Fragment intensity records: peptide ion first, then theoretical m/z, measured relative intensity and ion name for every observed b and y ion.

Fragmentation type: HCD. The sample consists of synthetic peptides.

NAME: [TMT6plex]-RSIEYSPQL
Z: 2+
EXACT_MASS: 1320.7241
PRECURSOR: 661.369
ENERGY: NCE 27
132.102[1] = y1
260.160[3] = y2
357.213[50] = y3
358.219[11] = b4^2
386.271[2] = b1
439.750[4] = b5^2
444.245[8] = y4
483.266[12] = b6^2
531.793[7] = b7^2
586.387[2] = b3
595.822[100] = b8^2
607.309[2] = y5
715.430[8] = b4
878.493[7] = b5
965.525[26] = b6
1190.637[1] = b8

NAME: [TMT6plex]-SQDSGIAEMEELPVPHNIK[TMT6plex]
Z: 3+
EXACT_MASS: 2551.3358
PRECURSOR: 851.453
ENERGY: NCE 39
317.202[6] = b1
370.734[51] = y4^2
376.276[54] = y1
419.261[57] = y5^2
468.795[1] = y6^2
489.360[39] = y2
517.321[5] = y7^2
560.288[32] = b3
573.863[2] = y8^2
603.403[85] = y3
647.320[8] = b4
704.341[48] = b5
740.462[24] = y4
817.425[60] = b6
837.514[100] = y5
888.462[40] = b7
936.583[5] = y6
1017.505[59] = b8
1033.636[22] = y7
1146.720[2] = y8
1148.546[13] = b9
1277.588[14] = b10
1406.631[23] = b11
1519.715[8] = b12

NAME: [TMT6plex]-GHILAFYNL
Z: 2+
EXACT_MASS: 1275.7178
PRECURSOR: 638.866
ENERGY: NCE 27
246.145[34] = y2
325.713[17] = b4^2
361.232[100] = b5^2
409.208[20] = y3
424.251[10] = b2
434.766[91] = b6^2
516.297[30] = b7^2
537.335[19] = b3
556.277[6] = y4
573.319[51] = b8^2
627.314[3] = y5
650.419[31] = b4
721.456[37] = b5
740.398[2] = y6
868.524[36] = b6
1031.588[16] = b7
1145.630[1] = b8

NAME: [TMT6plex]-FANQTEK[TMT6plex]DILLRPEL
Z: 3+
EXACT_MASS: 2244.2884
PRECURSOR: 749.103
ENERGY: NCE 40
132.102[2] = y1
261.145[3] = y2
358.197[29] = y3
377.239[36] = b1
448.276[24] = b2
514.298[12] = y4
562.319[21] = b3
627.382[14] = y5
639.366[9] = b7^2
663.421[13] = y9^2
690.377[17] = b4
696.880[100] = b8^2
727.943[3] = y10^2
740.466[31] = y6
753.422[35] = b9^2
778.466[3] = y11^2
791.425[7] = b5
809.964[28] = b10^2
842.496[3] = y12^2
853.551[53] = y7
866.506[14] = b11^2
899.517[4] = y13^2
920.468[9] = b6
935.036[16] = y14^2
968.578[10] = y8
1555.926[3] = y11

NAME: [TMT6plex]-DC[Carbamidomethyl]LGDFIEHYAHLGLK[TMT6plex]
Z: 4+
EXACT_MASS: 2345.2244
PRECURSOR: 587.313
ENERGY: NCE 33
245.184[2] = y2^2
330.236[3] = y4^2
345.197[3] = b1
376.276[34] = y1
389.899[9] = y8^3
398.766[8] = y5^2
432.914[3] = y9^3
434.284[3] = y6^2
470.608[6] = y10^3
489.360[20] = y2
505.228[33] = b2
515.816[13] = y7^2
519.631[14] = y11^3
546.381[100] = y3
557.973[2] = y12^3
563.263[16] = b12^3
576.981[1] = y13^3
584.345[37] = y8^2
600.957[3] = b13^3
618.312[9] = b3
619.965[7] = b14^3
648.867[41] = y9^2
657.659[1] = b15^3
658.811[19] = b9^2
659.465[31] = y4
675.333[10] = b4
705.409[22] = y10^2
740.342[18] = b10^2
775.861[50] = b11^2
778.943[10] = y11^2
790.360[71] = b5
796.524[12] = y5
836.456[6] = y12^2
844.390[20] = b12^2
864.967[8] = y13^2
867.561[9] = y6
929.443[2] = b14^2
937.429[36] = b6
1030.625[5] = y7
1050.513[5] = b7
1179.555[9] = b8

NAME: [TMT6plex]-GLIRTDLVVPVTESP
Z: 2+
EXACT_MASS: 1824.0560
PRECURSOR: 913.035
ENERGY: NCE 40
116.071[74] = y1
203.103[83] = y2
287.192[6] = b1
400.276[16] = b2
499.813[73] = b7^2
513.360[17] = b3
549.348[100] = b8^2
598.882[96] = b9^2
629.314[3] = y6
647.408[54] = b10^2
669.461[4] = b4
696.942[27] = b11^2
747.466[10] = b12^2
770.509[3] = b5
811.988[4] = b13^2
855.504[1] = b14^2
885.536[64] = b6
998.620[29] = b7
1097.688[50] = b8
1196.756[41] = b9
1293.809[3] = b10
1392.878[4] = b11
1622.968[1] = b13

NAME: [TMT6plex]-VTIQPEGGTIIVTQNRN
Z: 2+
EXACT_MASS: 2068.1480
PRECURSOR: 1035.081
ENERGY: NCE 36
289.162[3] = y2
329.239[72] = b1
403.205[4] = y3
430.286[100] = b2
531.263[5] = y4
543.370[64] = b3
632.311[11] = y5
651.344[1] = y12^2
671.429[87] = b4
731.379[9] = y6
844.464[7] = y7
897.524[6] = b6
954.546[2] = b7
957.548[3] = y8
969.055[2] = b16^2
1011.567[2] = b8
1058.595[3] = y9
1112.615[4] = b9
1115.617[2] = y10
1172.638[9] = y11
1225.699[4] = b10
1301.681[2] = y12
1338.783[3] = b11
1398.734[24] = y13
1437.851[2] = b12
1526.792[3] = y14
1639.876[1] = y15
1740.924[1] = y16